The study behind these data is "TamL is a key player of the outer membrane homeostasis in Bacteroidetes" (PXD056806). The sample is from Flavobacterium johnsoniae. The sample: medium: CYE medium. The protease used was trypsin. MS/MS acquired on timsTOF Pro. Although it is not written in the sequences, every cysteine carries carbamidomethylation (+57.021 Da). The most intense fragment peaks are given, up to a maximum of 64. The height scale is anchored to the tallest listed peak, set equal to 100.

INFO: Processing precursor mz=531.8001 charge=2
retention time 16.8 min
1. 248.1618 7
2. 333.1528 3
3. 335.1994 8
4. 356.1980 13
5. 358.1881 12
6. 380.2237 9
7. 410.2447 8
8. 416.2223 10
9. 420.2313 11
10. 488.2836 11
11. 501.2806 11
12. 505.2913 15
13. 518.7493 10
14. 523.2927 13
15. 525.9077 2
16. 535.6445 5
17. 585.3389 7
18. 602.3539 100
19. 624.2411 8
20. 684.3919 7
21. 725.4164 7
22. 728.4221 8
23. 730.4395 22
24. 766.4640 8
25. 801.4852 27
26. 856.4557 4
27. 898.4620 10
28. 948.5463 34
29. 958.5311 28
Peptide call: NFAKPGISTK
Match probability: 0.99
Monoisotopic mass: 1061.5869 Da
Precursor mass error: -1.2 ppm
Backbone bonds with an ion: 7 of 9
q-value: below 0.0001
From protein: Methionine aminopeptidase (map, A0A1M7DSH5)
Location: 28-37
Annotation:
* 248.1618 = y2
* 333.1528 = b3
* 356.1980 = b7-NH3++
* 505.2913 = y5
* 523.2927 = precursor-NH3++
* 602.3539 = y6
* 728.4221 = b7
* 730.4395 = y7
* 801.4852 = y8
* 898.4620 = b9-H2O
* 948.5463 = y9